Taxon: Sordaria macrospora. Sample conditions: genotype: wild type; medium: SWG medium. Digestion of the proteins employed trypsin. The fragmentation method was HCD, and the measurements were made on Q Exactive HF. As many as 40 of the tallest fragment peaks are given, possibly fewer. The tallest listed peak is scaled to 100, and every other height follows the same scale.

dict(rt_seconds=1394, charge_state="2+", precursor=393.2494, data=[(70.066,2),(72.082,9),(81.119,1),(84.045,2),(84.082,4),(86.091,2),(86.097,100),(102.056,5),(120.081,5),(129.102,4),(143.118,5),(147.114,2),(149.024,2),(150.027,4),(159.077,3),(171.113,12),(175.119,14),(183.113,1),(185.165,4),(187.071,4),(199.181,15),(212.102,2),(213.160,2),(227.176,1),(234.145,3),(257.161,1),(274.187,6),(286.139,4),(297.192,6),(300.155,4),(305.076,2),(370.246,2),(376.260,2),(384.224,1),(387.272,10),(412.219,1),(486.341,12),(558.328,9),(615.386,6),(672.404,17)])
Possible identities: {"LGEVLVR": 0.99}
Modifications: none
Molecular formula: C35H64N10O10
Calculated monoisotopic mass: 784.4807 Da
Precursor error: +4.5 ppm
Bond coverage: 6 of 6
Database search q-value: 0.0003
Protein: Large ribosomal subunit protein uL4m (SMACR_07045, A0A8S9A1H0)
Location: 339-345
Explained peaks:
- 175.119: y1 +R
- 274.187: y2 +V
- 387.272: y3 +L
- 486.341: y4 +V
- 615.386: y5 +E
- 672.404: y6 +G
- 171.113: b2 +LG
- 300.155: b3 +E
- 257.161: y2-NH3
- 370.246: y3-NH3
- 143.118: a2
- 159.077: int(GE-CO)
- 185.165: int(VL-CO)
- 187.071: int(GE)
- 213.160: int(VL)
- 286.139: int(GEV)
- 72.082: imm V
- 84.045: imm E-H2O
- 86.097: imm L/I
- 102.056: imm E